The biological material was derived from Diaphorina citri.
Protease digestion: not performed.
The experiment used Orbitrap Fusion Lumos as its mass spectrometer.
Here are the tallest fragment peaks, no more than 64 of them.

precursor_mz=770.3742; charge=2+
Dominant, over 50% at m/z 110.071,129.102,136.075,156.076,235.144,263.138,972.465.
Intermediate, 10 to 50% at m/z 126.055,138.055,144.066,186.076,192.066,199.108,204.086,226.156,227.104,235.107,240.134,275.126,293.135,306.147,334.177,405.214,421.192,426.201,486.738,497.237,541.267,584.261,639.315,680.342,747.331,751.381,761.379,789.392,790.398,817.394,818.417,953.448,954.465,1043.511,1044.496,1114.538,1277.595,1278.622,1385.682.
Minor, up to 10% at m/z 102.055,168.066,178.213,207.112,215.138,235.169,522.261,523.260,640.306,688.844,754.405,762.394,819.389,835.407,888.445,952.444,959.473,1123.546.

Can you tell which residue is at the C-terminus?
Histidine, written H.

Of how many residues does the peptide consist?
Its length is 13 residues.

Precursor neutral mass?
The expression (m/z − 1.00728) × 2 evaluates to 1538.734 Da.

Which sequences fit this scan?
YVYAAPKYYGAHH
Probability correct: 0.99

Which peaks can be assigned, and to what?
[(110.071, "immonium H"), (136.075, "immonium Y"), (156.076, "y(1)"), (207.112, "internal YA-CO"), (226.156, "internal PK"), (235.107, "internal YA"), (235.144, "a(2)"), (240.134, "internal AAP"), (263.138, "b(2)"), (275.126, "y(2)-H2O"), (293.135, "y(2)"), (306.147, "internal YAA"), (334.177, "internal VYA"), (405.214, "internal VYAA"), (421.192, "y(4)"), (426.201, "b(3)"), (486.738, "y(8)++"), (497.237, "b(4)"), (522.261, "y(9)++"), (584.261, "y(5)"), (639.315, "y(11)++"), (680.342, "internal PKYYGA"), (688.844, "y(12)++"), (747.331, "y(6)"), (761.379, "precursor-H2O++"), (972.465, "y(8)"), (1043.511, "y(9)"), (1114.538, "y(10)"), (1277.595, "y(11)")]

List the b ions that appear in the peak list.
b2, b3 and b4.

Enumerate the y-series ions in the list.
y1, y2, y4, y5, y6, y8, y9, y10, y11 and y12.